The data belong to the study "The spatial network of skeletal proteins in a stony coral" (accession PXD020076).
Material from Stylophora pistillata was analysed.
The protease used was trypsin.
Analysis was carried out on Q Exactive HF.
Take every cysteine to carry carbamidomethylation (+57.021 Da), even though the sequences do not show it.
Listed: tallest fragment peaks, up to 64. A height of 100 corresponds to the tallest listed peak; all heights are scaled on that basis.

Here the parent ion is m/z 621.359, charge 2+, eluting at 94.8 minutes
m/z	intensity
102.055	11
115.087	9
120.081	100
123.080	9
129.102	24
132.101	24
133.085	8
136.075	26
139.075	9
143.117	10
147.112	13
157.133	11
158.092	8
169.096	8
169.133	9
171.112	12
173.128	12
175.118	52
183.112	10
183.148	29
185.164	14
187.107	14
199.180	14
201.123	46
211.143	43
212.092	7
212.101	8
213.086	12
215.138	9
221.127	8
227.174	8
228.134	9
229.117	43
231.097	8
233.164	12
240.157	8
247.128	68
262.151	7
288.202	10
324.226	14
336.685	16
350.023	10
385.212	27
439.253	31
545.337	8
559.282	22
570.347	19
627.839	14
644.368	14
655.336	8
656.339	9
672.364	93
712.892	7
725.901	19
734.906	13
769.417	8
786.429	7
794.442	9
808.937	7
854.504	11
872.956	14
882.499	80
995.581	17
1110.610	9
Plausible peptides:
1) KASSANIPLIDL | 99%
PTMs: none | Theoretical neutral mass: 1240.7027 Da | Cleavages seen: 6 of 11 | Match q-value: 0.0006 | Protein match: Hemicentin-1 (HMCN1, A0A2B4SKM3) | Species: Stylophora pistillata | Specificity: one end was not made by the enzyme | Stretches of unproven order: K1-N6
Marked peaks: 132.101 is y1; 183.112 is b2-17; 229.117 is y2-18; 247.128 is y2; 324.226 is int. IPL; 336.685 is b7(2+); 385.212 is b8(2+); 439.253 is int. PLID; 559.282 is b6; 570.347 is y5; 644.368 is a7; 655.336 is b7-17; 672.364 is b7; 769.417 is b8; 854.504 is a9; 882.499 is b9; 995.581 is b10; 1110.610 is b11